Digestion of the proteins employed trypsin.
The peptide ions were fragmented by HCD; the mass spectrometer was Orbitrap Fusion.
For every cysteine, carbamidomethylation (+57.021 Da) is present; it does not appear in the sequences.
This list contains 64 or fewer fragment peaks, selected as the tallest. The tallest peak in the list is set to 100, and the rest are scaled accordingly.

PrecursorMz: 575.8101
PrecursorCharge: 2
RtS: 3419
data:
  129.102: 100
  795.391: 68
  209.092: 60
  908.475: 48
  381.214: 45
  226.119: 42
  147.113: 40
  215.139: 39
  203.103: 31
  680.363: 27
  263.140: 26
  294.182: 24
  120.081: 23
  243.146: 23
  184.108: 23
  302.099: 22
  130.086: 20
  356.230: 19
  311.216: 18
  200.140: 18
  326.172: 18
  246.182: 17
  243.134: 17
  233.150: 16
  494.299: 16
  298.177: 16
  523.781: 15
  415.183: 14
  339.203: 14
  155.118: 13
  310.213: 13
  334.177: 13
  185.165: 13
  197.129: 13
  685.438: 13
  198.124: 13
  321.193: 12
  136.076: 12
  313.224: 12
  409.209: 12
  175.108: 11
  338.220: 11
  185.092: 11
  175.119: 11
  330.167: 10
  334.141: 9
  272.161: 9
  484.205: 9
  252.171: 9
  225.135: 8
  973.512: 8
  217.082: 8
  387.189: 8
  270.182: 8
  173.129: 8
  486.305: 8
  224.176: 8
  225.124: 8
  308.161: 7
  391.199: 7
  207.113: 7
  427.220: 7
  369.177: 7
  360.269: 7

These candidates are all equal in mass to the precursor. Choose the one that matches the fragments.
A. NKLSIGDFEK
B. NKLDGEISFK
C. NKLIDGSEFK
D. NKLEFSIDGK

Best fit: B
Matches among the b and y ions: 5 for A, 9 for B, 6 for C and 5 for D.

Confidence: 99%
Peak annotations: {"y1-H2O": 129.102, "y7": 795.391, "y8": 908.475, "y3": 381.214, "b2-NH3": 226.119, "y1": 147.113, "y6": 680.363, "y2": 294.182, "Imm-F": 120.081, "b2": 243.146, "int. DGE": 302.099, "y1-NH3": 130.086, "b3": 356.230, "y4": 494.299, "int. LDGE": 415.183, "b3-NH3": 339.203, "b3-H2O": 338.220, "int. EIS": 330.167, "b2-H2O": 225.135, "int. GEIS": 387.189}